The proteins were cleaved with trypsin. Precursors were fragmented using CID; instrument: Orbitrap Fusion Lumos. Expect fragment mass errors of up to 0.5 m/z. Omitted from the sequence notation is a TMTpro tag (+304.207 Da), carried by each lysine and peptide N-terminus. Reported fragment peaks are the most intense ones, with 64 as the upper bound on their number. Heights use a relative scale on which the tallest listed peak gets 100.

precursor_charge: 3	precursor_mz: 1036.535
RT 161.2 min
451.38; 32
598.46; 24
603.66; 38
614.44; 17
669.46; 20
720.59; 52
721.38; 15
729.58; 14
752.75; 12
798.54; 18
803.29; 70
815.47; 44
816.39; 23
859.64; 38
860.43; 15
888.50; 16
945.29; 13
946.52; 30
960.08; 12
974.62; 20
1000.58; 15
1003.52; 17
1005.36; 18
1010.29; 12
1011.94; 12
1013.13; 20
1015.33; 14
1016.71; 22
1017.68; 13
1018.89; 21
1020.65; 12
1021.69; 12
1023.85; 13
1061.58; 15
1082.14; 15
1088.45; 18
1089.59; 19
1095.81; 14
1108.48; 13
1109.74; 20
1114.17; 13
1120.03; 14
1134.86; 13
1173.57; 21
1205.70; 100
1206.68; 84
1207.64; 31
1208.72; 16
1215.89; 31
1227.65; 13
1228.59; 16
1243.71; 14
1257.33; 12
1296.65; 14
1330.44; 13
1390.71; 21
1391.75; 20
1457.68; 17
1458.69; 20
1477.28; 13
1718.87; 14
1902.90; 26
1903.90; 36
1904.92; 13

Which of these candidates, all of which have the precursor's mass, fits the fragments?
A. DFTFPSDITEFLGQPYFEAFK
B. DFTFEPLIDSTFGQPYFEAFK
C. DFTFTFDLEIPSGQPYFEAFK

Answer: A
Ion matches (b and y): 15 for A, 12 for B and 12 for C.

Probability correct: 0.99
Assignments:
| m/z | ion |
|---|---|
| 451.38 | y1 |
| 598.46 | y2 |
| 603.66 | y7²⁺ |
| 669.46 | y3 |
| 720.59 | b10-H2O²⁺ |
| 729.58 | b10²⁺ |
| 752.75 | y10²⁺ |
| 798.54 | y4 |
| 803.29 | b11²⁺ |
| 815.47 | b4 |
| 816.39 | b4 13C |
| 859.64 | b12²⁺ |
| 1000.58 | b15²⁺ |
| 1082.14 | b16²⁺ |
| 1089.59 | y16-H2O²⁺ |
| 1205.70 | y7 |
| 1206.68 | y7 13C |
| 1227.65 | b8 |
| 1390.71 | y9 |
| 1391.75 | y9 13C |
| 1457.68 | b10 |
| 1902.90 | b14 |
| 1903.90 | b14 13C |